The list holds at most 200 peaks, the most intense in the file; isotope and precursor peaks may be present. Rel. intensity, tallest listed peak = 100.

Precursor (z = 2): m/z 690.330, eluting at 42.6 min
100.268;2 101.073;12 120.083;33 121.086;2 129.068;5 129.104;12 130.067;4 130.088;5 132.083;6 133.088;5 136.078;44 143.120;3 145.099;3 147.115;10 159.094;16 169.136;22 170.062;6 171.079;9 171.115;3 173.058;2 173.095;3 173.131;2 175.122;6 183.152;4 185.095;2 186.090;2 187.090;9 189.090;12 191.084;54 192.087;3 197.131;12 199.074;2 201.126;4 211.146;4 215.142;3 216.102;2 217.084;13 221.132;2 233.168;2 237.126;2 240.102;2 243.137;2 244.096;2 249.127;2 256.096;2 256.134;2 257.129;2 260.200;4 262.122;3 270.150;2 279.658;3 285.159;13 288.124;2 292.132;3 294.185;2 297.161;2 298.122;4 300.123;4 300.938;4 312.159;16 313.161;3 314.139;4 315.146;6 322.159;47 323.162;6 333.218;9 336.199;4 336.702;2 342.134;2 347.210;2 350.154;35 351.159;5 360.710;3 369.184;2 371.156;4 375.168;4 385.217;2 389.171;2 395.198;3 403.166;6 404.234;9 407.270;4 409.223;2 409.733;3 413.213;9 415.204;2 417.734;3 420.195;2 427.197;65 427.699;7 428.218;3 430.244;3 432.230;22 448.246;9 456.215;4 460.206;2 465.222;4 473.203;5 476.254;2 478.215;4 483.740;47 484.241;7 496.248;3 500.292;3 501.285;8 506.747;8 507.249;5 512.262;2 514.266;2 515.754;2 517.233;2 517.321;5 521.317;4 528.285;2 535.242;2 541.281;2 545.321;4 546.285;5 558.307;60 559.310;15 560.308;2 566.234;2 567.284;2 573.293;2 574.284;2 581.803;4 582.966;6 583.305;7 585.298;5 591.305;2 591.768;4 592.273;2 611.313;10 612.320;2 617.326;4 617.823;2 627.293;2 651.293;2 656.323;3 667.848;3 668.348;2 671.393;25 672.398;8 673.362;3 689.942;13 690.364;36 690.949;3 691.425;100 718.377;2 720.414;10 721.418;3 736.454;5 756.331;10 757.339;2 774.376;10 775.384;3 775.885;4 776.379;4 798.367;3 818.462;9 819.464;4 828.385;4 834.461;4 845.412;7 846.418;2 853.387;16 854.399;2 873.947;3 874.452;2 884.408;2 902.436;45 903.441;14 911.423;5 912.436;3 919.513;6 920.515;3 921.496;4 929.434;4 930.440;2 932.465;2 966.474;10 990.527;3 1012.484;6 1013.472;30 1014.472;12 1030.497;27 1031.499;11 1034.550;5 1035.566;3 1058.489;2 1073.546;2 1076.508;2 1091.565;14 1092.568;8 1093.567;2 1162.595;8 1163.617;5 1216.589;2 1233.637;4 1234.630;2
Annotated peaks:
147.115	y1
333.218	y3
448.246	y4
611.313	y5
774.376	y6
845.412	y7
902.436	y8
1030.497	y9
515.754	y9(2+)
1216.589	y10
350.154	b2
478.215	b3
535.242	b4
129.104	y1-H2O
130.088	y1-NH3
828.385	y7-NH3
1012.484	y9-H2O
1013.472	y9-NH3
506.747	y9-H2O(2+)
460.206	b3-H2O
322.159	a2
257.129	internal QGA
292.132	internal GAY
420.195	internal QGAY
101.073	imm Q
136.078	imm Y
159.094	imm W
323.162	a2+i
351.159	b2+i
507.249	y9-H2O(2+)+i
612.320	y5+i
775.384	y6+i
846.418	y7+i
903.441	y8+i
1014.472	y9-NH3+i
1031.499	y9+i
Match: YWQGAYYDSVK (confidence 99%)
Mods: none; Chemical formula: C66H86N14O19; Monoisotopic mass: 1378.6194 Da; Intensity explained: 28%; Bond coverage: 9 of 10; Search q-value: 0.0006

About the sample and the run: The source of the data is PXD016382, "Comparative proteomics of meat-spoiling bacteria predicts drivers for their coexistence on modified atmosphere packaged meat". Conditions of this sample: material: bacterial cells; medium: meat simulation medium; time: exponential growth phase. Cleaved with trypsin. Spectra from Q Exactive HF-X, fragmentation method HCD.